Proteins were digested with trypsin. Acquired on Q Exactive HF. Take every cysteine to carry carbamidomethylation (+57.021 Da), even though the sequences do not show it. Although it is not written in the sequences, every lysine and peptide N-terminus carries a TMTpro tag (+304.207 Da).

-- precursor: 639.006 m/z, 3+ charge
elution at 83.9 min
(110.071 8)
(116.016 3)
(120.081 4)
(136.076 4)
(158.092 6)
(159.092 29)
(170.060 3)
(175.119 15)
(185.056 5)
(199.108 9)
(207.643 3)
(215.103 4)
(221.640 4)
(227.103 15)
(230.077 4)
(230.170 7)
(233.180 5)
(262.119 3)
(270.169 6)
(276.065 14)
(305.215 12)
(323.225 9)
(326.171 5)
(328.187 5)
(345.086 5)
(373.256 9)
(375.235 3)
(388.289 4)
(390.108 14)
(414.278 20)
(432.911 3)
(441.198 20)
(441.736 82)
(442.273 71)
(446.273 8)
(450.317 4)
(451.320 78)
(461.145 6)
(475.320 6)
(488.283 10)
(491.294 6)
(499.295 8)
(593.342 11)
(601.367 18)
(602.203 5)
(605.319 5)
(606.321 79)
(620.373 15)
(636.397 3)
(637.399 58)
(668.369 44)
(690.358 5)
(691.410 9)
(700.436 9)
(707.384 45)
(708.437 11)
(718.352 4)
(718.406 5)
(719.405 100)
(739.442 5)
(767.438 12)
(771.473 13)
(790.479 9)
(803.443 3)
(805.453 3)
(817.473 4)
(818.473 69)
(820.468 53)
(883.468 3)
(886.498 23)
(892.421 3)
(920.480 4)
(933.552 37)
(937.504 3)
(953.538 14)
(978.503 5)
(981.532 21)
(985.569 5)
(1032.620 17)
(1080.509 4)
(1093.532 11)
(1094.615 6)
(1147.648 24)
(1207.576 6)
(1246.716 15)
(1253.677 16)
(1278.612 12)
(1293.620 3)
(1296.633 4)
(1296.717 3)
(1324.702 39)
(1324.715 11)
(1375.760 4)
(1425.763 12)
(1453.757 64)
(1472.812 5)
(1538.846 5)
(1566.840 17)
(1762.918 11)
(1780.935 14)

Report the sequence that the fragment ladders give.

In neutral form, the 3+ precursor at m/z 639.006 has a mass of 1913.996 Da.

The y series goes from the C-terminus, and its starting value is water plus a proton (19.018):
y1 451.320: +432.302 = K(+304.21)
y2 637.399: +186.079 = W
y3 708.437: +71.038 = A
y5 937.504: +229.067 = maybe D + N; order not shown
Delta (MH+ - last y): 977.50 = residues left unassigned

Reading from the N-terminal end, the b series starts at a proton (1.007):
b1 491.294: +490.287 = W with the terminal +304.21
b2 606.321: +115.027 = D
b3 719.405: +113.084 = L/I
b4 818.473: +99.068 = V
b5 978.503: +160.030 = C(+57.02)
b6 1093.532: +115.029 = D
b7 1207.576: +114.044 = N
b8 1278.612: +71.036 = A
Difference between MH+ less water and the last b ion: 618.38 = maybe K(+304.21) + W; order not shown

The spectrum is assigned to WDLVCDNAWK, calculated mass 1913.995 Da. These steps cannot tell L from I.

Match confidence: 99%
What each peak is: {"719.405": "b_3", "606.321": "b_2", "451.320": "y_1", "818.473": "b_4", "637.399": "y_2", "159.092": "imm(W)", "620.373": "y_2-NH3", "390.108": "int. CDN", "305.215": "whole tag", "1278.612": "b_8", "708.437": "y_3", "1093.532": "b_6", "790.479": "a_4", "691.410": "a_3", "491.294": "b_1", "1207.576": "b_7", "461.145": "int. CDNA", "978.503": "b_5", "328.187": "int. DLV", "1080.509": "y_6-NH3", "920.480": "y_5-NH3", "805.453": "y_4-NH3", "937.504": "y_5"}
Probable second peptide in the scan: HPEVDVLINFASLR (3+, m/z 638.70): y_1 175.119, y_3 375.235, y_4 446.273, y_5 593.342, b_3 668.369, y_6 707.384, b_4 767.438, y_7 820.468, y_8 933.552, b_6 981.532, y_9 1032.620, b_7 1094.615, y_10 1147.648, y_11 1246.716, y_12 1375.760, y_13 1472.812